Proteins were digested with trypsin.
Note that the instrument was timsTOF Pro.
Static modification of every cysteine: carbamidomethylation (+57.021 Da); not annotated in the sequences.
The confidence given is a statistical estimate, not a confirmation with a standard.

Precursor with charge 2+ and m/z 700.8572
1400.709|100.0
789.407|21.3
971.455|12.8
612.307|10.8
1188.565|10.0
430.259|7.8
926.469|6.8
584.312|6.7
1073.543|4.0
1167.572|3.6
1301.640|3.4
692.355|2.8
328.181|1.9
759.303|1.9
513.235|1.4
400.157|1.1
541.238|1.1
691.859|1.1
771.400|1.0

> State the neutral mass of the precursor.
First m/z − 1.00728, then × 2: 1399.700 Da.

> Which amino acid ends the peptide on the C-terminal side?
Lysine (K)

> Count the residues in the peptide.
12 residues in total.

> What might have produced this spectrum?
{"VIDFHPFDPVSK": 0.99}

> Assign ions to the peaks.
mz,ion
430.259,y(4)
692.355,y(6) +FD
789.407,y(7) +P
926.469,y(8) +H
1073.543,y(9) +F
1188.565,y(10) +D
1301.640,y(11) +I
328.181,b(3) +VID
612.307,b(5) +FH
971.455,b(8) +PFD
1167.572,b(10) +PV
771.400,y(7)-18
584.312,a(5)
691.859,p-18(2+)
1400.709,p
400.157,int. DFH